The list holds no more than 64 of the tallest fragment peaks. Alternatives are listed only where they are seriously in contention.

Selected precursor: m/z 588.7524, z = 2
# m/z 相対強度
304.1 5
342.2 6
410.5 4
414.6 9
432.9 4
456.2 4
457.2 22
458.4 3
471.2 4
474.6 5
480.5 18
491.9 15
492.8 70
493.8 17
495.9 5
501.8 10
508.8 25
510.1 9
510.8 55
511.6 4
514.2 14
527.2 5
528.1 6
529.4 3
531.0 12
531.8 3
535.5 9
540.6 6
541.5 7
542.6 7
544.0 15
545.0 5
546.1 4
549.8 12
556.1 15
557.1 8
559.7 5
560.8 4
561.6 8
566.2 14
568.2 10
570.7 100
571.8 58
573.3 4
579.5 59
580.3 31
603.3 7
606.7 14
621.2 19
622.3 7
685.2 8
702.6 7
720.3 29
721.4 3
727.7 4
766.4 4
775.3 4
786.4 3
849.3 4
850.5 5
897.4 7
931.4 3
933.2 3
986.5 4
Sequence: DPDEVETESR
How sure: 0.99
Close rivals: none
PTMs: none | Chemical formula: C46H73N13O23 | Theoretical neutral mass: 1175.4942 Da | Cleavages seen: 4 of 9 | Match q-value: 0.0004 | Order not shown by the fragments: D1-D3, T7-R10
Assignments:
621.2 y(5)+
720.3 y(6)+
849.3 y(7)+
457.2 b(4)+
556.1 b(5)+
685.2 b(6)+
528.1 a(5)+
579.5 precursor-H2O++
458.4 b(4)+ 13C
622.3 y(5)+ 13C
721.4 y(6)+ 13C

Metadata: Conditions of this sample: run type: standard; material: synthetic tryptic peptide pool. The instrument was Orbitrap Fusion ETD, and the fragmentation method was CID. Fragment tolerance: 0.5 m/z. Origin: chemical peptide synthesis.